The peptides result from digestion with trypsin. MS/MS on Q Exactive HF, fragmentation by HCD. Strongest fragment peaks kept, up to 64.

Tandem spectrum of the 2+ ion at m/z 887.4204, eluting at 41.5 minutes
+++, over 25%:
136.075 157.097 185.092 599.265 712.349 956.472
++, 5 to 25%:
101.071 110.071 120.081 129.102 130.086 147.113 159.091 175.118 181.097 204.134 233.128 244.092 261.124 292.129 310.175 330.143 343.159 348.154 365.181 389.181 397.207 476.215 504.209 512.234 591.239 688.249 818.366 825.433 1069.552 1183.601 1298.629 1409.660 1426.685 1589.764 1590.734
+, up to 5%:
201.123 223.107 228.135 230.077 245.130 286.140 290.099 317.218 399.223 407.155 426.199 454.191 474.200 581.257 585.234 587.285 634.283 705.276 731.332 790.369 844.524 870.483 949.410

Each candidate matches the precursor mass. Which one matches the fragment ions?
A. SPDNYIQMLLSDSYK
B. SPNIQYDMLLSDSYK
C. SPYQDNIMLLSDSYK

C

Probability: 0.99
Peak labels: 147.113 y1; 310.175 y2; 397.207 y3; 512.234 y4; 599.265 y5; 712.349 y6; 825.433 y7; 956.472 y8; 1069.552 y9; 1183.601 y10; 1298.629 y11; 1426.685 y12; 185.092 b2; 348.154 b3; 476.215 b4; 591.239 b5; 705.276 b6; 818.366 b7; 949.410 b8; 129.102 y1-H2O; 130.086 y1-NH3; 581.257 y5-H2O; 1409.660 y12-NH3; 330.143 b3-H2O; 688.249 b6-NH3; 157.097 a2; 790.369 a7; 201.123 int LS; 228.135 int NI; 230.077 int DN; 233.128 int PY-CO; 244.092 int QD; 245.130 int IM; 261.124 int PY; 290.099 int SDS; 292.129 int YQ; 343.159 int DNI; 389.181 int PYQ; 407.155 int YQD; 474.200 int DNIM; 504.209 int PYQD; 731.332 int PYQDNI; 101.071 imm(Q); 136.075 imm(Y)